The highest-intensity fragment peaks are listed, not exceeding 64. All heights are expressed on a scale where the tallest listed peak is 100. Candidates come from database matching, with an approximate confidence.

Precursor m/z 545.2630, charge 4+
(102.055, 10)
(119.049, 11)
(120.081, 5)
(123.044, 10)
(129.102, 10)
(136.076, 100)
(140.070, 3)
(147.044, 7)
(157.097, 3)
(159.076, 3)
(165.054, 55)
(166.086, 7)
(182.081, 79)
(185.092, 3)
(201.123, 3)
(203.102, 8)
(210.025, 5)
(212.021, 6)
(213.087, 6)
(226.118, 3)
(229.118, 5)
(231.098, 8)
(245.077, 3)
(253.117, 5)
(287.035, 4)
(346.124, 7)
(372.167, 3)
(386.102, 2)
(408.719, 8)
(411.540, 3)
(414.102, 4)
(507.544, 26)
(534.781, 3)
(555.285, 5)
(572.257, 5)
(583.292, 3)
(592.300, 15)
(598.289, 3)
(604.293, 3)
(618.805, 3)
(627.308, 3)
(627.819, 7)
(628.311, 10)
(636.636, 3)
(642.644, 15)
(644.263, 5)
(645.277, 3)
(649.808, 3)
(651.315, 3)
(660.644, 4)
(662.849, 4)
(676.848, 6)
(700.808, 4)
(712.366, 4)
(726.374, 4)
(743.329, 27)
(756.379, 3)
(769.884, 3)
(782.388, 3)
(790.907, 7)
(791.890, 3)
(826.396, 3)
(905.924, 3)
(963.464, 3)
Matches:
1. VGNKNDDPERKVVETEDAY, probability 99%
Modifications: none; Bonds covered: 11 of 18; Protein's organism: Homo sapiens; Neutral mass: 2177.023 Da; Order not shown by the fragments: V1-G2, K4-D6, P8-K11, T15-E16
Annotation: 182.081 y1; 253.117 y2; 636.636 y16+++; 157.097 b2; 628.311 b6; 743.329 b7; 372.167 b7++; 627.308 b11++; 676.848 b12++; 726.374 b13++; 790.907 b14++; 604.293 b16+++; 963.464 b17++; 642.644 b17+++; 618.805 b11-NH3++; 782.388 b14-NH3++; 129.102 a2; 185.092 internal DP-CO; 201.123 internal VE-CO; 203.102 internal ET-CO; 213.087 internal DP; 229.118 internal VE; 231.098 internal ET; 245.077 internal ED; 346.124 internal TED; 102.055 Imm-E; 136.076 Imm-Y

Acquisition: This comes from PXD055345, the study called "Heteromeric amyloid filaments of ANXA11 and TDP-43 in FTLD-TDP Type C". The sample originates from Homo sapiens. Sample details: material: prefrontal cortex, sarkosyl-insoluble filament extract; clinical group: FTLD-TDP type C; extract: sarkosyl-insoluble, chymotrypsin digest; fraction: 1. Protein cleavage by chymotrypsin. Acquisition: HCD on Q Exactive Plus.